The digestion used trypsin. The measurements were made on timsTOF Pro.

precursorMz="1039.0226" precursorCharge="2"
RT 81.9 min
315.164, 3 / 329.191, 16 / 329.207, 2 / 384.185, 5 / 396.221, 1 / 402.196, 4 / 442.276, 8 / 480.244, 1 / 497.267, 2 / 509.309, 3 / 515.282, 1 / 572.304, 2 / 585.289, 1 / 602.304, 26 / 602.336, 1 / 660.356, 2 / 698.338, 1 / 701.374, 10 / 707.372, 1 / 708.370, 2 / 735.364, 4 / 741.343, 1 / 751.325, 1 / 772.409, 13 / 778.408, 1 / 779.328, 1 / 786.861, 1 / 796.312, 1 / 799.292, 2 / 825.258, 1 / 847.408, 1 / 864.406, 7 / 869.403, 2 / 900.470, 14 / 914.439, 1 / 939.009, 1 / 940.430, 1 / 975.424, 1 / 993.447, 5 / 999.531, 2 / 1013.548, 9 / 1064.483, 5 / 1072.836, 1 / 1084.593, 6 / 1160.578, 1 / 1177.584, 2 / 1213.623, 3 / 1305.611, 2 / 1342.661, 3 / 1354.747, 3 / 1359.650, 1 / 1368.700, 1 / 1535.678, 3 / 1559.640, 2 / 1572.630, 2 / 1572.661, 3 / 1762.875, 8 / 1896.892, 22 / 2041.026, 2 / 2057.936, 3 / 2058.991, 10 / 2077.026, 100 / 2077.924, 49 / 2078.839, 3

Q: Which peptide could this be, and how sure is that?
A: NSISLGYEEALQAVC[+57.0215]LPGR
Probability correct: 0.99

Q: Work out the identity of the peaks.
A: 315.164: b3+ | 329.191: y3+ | 384.185: b4-H2O+ | 402.196: b4+ | 442.276: y4+ | 497.267: b5-H2O+ | 515.282: b5+ | 572.304: b6+ | 602.304: y5+ | 701.374: y6+ | 707.372: a7+ | 735.364: b7+ | 772.409: y7+ | 864.406: b8+ | 900.470: y8+ | 975.424: b9-H2O+ | 993.447: b9+ | 1013.548: y9+ | 1064.483: b10+ | 1084.593: y10+ | 1177.584: b11+ | 1213.623: y11+ | 1305.611: b12+ | 1342.661: y12+ | 1359.650: b13-NH3+ | 1762.875: y16+ | 2077.026: p+

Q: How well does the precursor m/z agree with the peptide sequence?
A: theoretical_mz=1039.0228; error=-0.2 ppm.

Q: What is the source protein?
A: Metalloproteinase inhibitor 3-like (LOC113054933, A0A6P6KYP3, Carassius auratus), residues 167 to 185 (not unique: other genes encoding it, 1).